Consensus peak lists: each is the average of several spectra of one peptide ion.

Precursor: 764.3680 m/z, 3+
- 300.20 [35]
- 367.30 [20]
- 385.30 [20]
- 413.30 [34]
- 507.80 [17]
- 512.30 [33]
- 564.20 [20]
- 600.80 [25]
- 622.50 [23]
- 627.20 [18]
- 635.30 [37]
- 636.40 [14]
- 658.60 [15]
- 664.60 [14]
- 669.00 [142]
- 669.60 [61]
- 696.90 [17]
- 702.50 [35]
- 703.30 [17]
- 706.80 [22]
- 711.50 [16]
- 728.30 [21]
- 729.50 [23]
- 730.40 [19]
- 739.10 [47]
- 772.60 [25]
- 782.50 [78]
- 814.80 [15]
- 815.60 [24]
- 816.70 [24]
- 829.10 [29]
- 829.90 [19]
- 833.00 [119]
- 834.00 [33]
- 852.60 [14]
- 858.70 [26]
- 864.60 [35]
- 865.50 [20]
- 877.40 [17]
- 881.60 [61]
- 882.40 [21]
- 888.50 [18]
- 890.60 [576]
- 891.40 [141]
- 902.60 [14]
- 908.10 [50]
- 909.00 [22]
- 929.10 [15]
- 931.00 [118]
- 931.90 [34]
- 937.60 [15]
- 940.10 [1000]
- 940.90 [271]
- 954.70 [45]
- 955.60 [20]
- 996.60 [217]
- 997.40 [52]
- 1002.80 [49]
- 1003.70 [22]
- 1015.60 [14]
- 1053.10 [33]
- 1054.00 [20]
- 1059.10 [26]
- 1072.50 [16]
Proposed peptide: ADLIVDTSEM(ox)SVHELAEM(ox)LR
Probability: 0.99
Modifications: oxidation on M10 and oxidation on M18
Chemical formula: C95H159N25O36S2
Calculated mass: 2290.0821 Da
Matched intensity: 62%
Backbone bonds with an ion: 12 of 19
Taxon: Escherichia coli
Fragment ions: y16++ (940.10), y15++ (890.60), y17++ or y8-H2O (996.60), y14++ (833.00), y16-H2O++ (931.00), y13++ (782.50), y12++ (739.10), y5 (635.30), b3 (300.20), b16++ (864.60), b4 (413.30), b5 (512.30), y18++ (1053.10), b15++ (829.10), b19++ (1059.10), b14++ (772.60), y10++ (600.80), b8 (815.60), b7 (728.30), y4 (564.20), y5 M+1 (636.40)

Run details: The analysed material came from Escherichia coli. The data were collected using CID fragmentation. Expect fragment mass errors of up to 0.5 m/z.